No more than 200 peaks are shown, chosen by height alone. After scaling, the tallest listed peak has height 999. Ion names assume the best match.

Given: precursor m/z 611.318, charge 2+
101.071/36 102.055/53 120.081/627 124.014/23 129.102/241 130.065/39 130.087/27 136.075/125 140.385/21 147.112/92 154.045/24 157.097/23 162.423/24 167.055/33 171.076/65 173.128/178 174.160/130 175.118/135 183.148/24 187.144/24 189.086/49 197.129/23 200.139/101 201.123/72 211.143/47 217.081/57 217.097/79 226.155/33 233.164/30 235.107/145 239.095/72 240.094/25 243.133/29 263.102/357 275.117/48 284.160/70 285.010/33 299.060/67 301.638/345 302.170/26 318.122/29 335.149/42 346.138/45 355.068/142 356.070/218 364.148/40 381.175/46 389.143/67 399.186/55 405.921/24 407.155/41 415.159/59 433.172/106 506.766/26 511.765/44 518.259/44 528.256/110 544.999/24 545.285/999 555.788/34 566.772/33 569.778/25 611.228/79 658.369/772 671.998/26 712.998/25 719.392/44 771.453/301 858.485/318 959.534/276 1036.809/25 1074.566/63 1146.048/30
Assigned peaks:
175.118  y1+ +R
335.149  y2+ +C(cam)
545.285  y4+ +PI
658.369  y5+ +L
771.453  y6+ +I
858.485  y7+ +S
959.534  y8+ +T
1074.566  y9+ +D
263.102  b2+ +FD
364.148  b3+ +T
318.122  y2-NH3+
528.256  y4-NH3+
346.138  b3-H2O+
433.172  b4-H2O+
235.107  a2+
171.076  TS-H2O internal
173.128  SI-CO internal
183.148  LP-CO internal
189.086  TS internal
201.123  SI internal
211.143  LP internal
217.081  DT internal
284.160  TSI-H2O internal
302.170  TSI internal
120.081  imm(F)
Best candidate: FDTSILPIC(cam)R 0.99
Mods: carbamidomethylation on C9; Molecular formula: C54H88N14O16S; Bond coverage: 8 of 9; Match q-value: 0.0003; Precursor neutral mass: 1220.621 Da; Stretches of unproven order: P7-I8

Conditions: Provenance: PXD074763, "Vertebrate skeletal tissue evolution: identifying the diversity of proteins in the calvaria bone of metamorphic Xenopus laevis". This one is from Xenopus laevis. Experimental condition: material: calvaria bone (frontoparietal); time: stage NF60 (metamorphic tadpole). Proteolytic enzyme: trypsin. Recorded on Q Exactive HF-X. These are deconvoluted peaks, so an ion of higher charge, the precursor included, can appear at its 1+ m/z.